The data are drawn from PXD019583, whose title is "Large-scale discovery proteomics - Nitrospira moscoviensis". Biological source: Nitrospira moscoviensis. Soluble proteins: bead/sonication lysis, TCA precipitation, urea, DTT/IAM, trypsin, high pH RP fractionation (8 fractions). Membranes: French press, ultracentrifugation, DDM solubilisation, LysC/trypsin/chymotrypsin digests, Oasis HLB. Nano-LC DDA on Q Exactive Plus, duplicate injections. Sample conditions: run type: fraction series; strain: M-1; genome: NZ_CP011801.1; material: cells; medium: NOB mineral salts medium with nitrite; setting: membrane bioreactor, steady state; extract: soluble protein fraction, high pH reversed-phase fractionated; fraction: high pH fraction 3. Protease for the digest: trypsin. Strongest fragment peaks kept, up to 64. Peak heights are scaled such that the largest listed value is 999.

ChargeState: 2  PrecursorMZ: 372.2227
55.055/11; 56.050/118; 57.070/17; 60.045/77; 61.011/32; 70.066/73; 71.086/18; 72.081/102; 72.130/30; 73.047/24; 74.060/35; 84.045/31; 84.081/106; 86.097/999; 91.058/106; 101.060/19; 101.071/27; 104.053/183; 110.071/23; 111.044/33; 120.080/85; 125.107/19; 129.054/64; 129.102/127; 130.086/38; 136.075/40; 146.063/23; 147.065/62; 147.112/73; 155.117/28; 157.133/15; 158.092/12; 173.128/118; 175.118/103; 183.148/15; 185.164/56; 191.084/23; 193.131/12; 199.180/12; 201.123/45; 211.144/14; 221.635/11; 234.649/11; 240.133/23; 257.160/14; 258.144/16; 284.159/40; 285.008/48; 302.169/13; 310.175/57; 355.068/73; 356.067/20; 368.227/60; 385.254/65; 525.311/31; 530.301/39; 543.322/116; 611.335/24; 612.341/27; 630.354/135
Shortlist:
* LSGTPLR (95%)
Monoisotopic mass: 742.4337 Da; Precursor error: -3.9 ppm; Bonds covered: 5 of 6; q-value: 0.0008; Protein's organism: Nitrospira moscoviensis; Precursor neutral mass: 742.431 Da
Peak identities:
55.055/11 <?>; 56.050/118 <?>; 57.070/17 <?>; 60.045/77 <immonium S>; 61.011/32 <?>; 70.066/73 <immonium P>; 71.086/18 <?>; 72.081/102 <?>; 72.130/30 <?>; 73.047/24 <?>; 74.060/35 <immonium T>; 84.045/31 <?>; 84.081/106 <?>; 86.097/999 <immonium L/I>; 91.058/106 <?>; 101.060/19 <?>; 101.071/27 <?>; 104.053/183 <?>; 110.071/23 <?>; 111.044/33 <?>; 120.080/85 <?>; 125.107/19 <?>; 129.054/64 <?>; 129.102/127 <?>; 130.086/38 <?>; 136.075/40 <?>; 146.063/23 <?>; 147.065/62 <?>; 147.112/73 <?>; 155.117/28 <?>; 157.133/15 <?>; 158.092/12 <y1-NH3>; 173.128/118 <a2>; 175.118/103 <y1>; 183.148/15 <int. PL-CO>; 185.164/56 <?>; 191.084/23 <?>; 193.131/12 <?>; 199.180/12 <?>; 201.123/45 <b2>; 211.144/14 <int. PL>; 221.635/11 <?>; 234.649/11 <y4-H2O^2+>; 240.133/23 <b3-H2O>; 257.160/14 <?>; 258.144/16 <b3>; 284.159/40 <?>; 285.008/48 <?>; 302.169/13 <?>; 310.175/57 <?>; 355.068/73 <?>; 356.067/20 <?>; 368.227/60 <y3-NH3>; 385.254/65 <y3>; 525.311/31 <y5-H2O>; 530.301/39 <?>; 543.322/116 <y5>; 611.335/24 <?>; 612.341/27 <y6-H2O>; 630.354/135 <y6>